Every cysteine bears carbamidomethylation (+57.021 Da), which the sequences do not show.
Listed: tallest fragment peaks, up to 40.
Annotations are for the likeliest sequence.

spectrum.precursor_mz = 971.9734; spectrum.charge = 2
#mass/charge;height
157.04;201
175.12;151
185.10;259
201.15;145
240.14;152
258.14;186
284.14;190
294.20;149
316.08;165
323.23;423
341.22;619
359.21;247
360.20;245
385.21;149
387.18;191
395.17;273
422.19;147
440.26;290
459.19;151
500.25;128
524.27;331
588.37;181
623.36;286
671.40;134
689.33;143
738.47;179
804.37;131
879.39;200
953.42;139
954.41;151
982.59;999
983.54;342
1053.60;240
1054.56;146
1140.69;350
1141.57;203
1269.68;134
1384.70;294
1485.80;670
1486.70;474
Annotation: {"y2": 294.20, "y3": 395.17, "y4": 524.27, "y5": 623.36, "y6": 738.47, "y8": 982.59, "y9": 1053.60, "y10": 1140.69, "y11": 1269.68, "y12": 1384.70, "y13": 1485.80, "b2": 157.04, "b3": 258.14, "b4": 359.21, "b3-H2O": 240.14, "b4-H2O": 341.22, "b5-H2O": 440.26, "y8 iso1": 983.54, "y9 iso1": 1054.56, "y10 iso1": 1141.57, "y13 iso1": 1486.70}
Best hit: GVTTVTDESAPFDVETFK
Match probability: 0.99
Modified residues: none
Elemental formula: C86H131N19O32
Calculated monoisotopic mass: 1941.9208 Da
Error: +5.9 ppm
Share of listed intensity explained: 66%
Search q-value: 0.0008
Taxon: Trypanosoma brucei
Observed mass: 1941.932 Da
Order not shown by the fragments: G1-V2, P11-F12, F17-K18

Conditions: Derived from Trypanosoma brucei. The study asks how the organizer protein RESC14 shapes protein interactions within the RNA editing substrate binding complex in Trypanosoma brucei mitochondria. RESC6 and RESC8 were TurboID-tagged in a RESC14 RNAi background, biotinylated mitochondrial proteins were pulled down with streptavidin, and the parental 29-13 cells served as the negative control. The sample: strain: procyclic form 29-13; material: mitochondrial extract; extract: streptavidin pulldown of biotinylated proteins; genotype: RESC8-TurboID, RESC14 RNAi. The digesting enzyme was trypsin. The fragmentation method was HCD, and the measurements were made on Orbitrap Fusion Lumos. Low-resolution MS/MS; allow 0.5 m/z on fragment masses.